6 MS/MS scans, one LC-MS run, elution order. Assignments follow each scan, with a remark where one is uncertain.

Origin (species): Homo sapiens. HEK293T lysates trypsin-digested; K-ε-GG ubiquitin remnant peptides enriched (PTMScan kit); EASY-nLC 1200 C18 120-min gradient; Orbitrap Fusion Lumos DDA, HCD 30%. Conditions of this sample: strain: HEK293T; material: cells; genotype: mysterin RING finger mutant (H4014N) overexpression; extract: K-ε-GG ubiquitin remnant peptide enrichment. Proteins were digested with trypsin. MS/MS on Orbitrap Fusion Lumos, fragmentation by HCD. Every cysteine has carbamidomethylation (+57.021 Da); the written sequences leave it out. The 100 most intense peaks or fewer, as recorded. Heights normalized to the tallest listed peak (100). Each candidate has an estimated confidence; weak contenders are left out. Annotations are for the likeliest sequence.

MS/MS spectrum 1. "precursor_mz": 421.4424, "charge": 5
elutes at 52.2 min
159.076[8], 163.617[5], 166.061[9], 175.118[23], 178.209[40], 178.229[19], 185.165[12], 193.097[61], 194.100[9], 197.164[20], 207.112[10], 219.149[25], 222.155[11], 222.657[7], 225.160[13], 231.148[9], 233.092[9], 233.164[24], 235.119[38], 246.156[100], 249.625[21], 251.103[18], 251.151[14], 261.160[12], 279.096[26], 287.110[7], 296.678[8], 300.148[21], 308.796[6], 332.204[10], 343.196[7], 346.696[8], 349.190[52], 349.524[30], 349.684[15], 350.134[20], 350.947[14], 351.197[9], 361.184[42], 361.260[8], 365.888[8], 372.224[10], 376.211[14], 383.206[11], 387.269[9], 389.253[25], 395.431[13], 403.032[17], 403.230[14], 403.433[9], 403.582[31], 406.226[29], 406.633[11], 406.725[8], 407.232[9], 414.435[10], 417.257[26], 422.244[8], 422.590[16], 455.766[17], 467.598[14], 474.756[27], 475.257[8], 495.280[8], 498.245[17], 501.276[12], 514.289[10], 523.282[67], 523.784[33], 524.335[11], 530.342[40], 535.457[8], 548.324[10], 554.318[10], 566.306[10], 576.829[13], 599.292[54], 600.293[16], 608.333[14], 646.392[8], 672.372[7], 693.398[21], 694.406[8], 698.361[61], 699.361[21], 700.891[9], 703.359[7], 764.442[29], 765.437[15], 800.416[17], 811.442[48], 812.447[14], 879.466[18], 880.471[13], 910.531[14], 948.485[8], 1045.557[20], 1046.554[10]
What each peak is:
* 175.118 = y_1
* 246.156 = y_2
* 361.184 = y_3
* 498.245 = y_4
* 249.625 = y_4++
* 599.292 = y_5
* 300.148 = y_5++
* 698.361 = y_6
* 349.684 = y_6++
* 811.442 = y_7
* 406.226 = y_7++
* 474.756 = y_8++
* 1045.557 = y_9
* 523.282 = y_9++
* 349.190 = y_9+++
* 608.333 = y_11++
* 389.253 = b_3
* 646.392 = b_6
* 225.160 = b_2-NH3
* 372.224 = b_3-NH3
* 361.260 = a_3
* 159.076 = int(GT)
* 233.164 = int(IF-CO)
* 235.119 = int(PH)
* 251.151 = int(HL)
* 261.160 = int(IF)
* 548.324 = int(PHLVT)
* 349.524 = y_9+++ isotope
* 406.725 = y_7++ isotope
* 475.257 = y_8++ isotope
* 523.784 = y_9++ isotope
* 600.293 = y_5 isotope
* 699.361 = y_6 isotope
* 812.447 = y_7 isotope
* 1046.554 = y_9 isotope
Leading candidate: KIFVGTK[GG]GIPHLVTHDAR, strong
Mods: a diglycine remnant of ubiquitin on K7
Calculated mass: 2102.1749 Da
Share of listed intensity explained: 50%
Species: Homo sapiens

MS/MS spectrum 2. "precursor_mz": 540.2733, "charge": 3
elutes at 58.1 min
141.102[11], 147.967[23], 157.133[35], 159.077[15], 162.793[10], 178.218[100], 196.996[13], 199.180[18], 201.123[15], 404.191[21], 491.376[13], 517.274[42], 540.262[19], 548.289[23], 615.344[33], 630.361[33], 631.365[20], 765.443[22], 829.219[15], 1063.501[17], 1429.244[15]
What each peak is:
* 404.191 = y_3
* 517.274 = y_4
* 630.361 = y_5
* 1063.501 = y_9
* 157.133 = a_2
* 631.365 = y_5 isotope
Leading candidate: AIEK[GG]MNGMLLNDR, strong
Mods: a diglycine remnant of ubiquitin on K4
Calculated mass: 1617.7967 Da
Share of listed intensity explained: 33%

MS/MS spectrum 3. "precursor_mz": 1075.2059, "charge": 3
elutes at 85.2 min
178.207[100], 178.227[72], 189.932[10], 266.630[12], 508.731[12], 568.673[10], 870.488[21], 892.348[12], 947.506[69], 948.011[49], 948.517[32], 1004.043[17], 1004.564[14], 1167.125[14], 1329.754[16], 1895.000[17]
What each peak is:
* 1329.754 = y_11
* 870.488 = y_15++
* 947.506 = y_17++
* 1004.043 = y_18++
* 892.348 = b_7
* 948.011 = y_17++ isotope
* 948.517 = y_17++ 2nd isotope
Leading candidate: FEEVEEEPEVIPGPPSESPGMLTK[GG]LQIK, very weak; or FEEVEEEPEVIPGPPSESPGMLTKLQIK[GG], very weak

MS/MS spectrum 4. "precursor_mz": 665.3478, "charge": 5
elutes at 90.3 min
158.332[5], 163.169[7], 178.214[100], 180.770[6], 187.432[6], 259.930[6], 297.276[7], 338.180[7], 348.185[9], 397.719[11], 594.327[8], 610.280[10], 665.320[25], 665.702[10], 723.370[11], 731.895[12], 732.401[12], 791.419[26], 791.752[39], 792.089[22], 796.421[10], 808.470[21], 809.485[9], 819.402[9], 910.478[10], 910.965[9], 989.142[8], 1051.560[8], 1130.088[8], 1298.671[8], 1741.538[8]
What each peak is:
* 338.180 = y_2
* 808.470 = y_6
* 594.327 = y_9++
* 731.895 = y_11++
* 796.421 = y_12++
* 910.478 = y_14++
* 791.419 = y_18+++
* 610.280 = b_5
* 723.370 = b_6
* 1298.671 = y_10-NH3
* 732.401 = y_11++ isotope
* 791.752 = y_18+++ isotope
* 792.089 = y_18+++ 2nd isotope
Leading candidate: LNMHNLVEPVNK[GG]DLEFQLHEPFLLYR, strong
Mods: a diglycine remnant of ubiquitin on K12
Calculated mass: 3321.6969 Da
Share of listed intensity explained: 44%
Species: Homo sapiens

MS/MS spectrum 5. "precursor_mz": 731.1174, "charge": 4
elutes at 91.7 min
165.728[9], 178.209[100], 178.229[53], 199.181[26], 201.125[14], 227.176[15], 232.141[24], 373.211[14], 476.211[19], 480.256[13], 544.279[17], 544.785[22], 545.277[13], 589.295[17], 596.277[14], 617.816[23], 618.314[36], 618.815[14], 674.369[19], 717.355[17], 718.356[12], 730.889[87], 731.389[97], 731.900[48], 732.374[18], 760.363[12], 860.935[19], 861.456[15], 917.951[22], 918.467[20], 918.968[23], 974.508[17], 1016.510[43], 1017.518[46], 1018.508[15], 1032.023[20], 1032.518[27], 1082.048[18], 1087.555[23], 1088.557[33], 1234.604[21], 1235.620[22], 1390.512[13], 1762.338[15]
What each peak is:
* 596.277 = y_5
* 860.935 = y_13++
* 974.508 = y_15++
* 1032.023 = y_16++
* 201.125 = b_2
* 760.363 = b_7
* 1087.555 = b_10
* 732.374 = a_7
* 1032.518 = y_16++ isotope
Leading candidate: VTVNTNMVDLNDYLQHILK[GG]STNM[Oxidation]K, moderate; or VTVNTNMVDLNDYLQIHLK[GG]STNM[Oxidation]K, very weak

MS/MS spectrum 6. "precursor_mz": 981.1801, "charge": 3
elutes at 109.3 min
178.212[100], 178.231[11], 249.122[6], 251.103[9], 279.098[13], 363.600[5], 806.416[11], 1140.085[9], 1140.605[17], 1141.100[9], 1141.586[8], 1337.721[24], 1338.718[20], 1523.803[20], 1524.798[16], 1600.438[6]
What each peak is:
* 1337.721 = y_10
* 1523.803 = y_11
* 1140.085 = y_18++
* 279.098 = b_2
* 251.103 = a_2
* 1338.718 = y_10 isotope
* 1524.798 = y_11 isotope
Leading candidate: DYIASLPFQVANVWPTK[GG]YGLLFER, weak